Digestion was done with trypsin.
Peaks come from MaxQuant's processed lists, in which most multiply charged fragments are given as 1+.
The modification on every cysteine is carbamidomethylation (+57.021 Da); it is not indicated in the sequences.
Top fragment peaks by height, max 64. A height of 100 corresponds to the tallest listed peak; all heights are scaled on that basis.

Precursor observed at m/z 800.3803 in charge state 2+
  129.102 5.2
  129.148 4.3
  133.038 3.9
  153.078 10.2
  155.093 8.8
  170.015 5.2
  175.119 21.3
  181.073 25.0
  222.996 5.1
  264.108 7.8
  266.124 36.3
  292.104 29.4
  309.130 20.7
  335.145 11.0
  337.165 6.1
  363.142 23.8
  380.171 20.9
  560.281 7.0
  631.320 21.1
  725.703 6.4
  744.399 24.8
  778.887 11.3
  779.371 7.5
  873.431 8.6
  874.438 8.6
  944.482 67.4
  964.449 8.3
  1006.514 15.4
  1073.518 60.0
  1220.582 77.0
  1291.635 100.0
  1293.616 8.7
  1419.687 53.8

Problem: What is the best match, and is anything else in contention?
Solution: (+43.01)-HQAFEAELAANAER, very likely

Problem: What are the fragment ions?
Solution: y12 (1291.635), y11 (1220.582), y9 (944.482), y10 (1073.518), y13 (1419.687), b2-NH3 (292.104), b1 (181.073), y7 (744.399), b3-NH3 (363.142), y1 (175.119), y6 (631.320), b3 (380.171), b2 (309.130), a1 (153.078), y8 iso1 (874.438), y8 (873.431), y5 (560.281)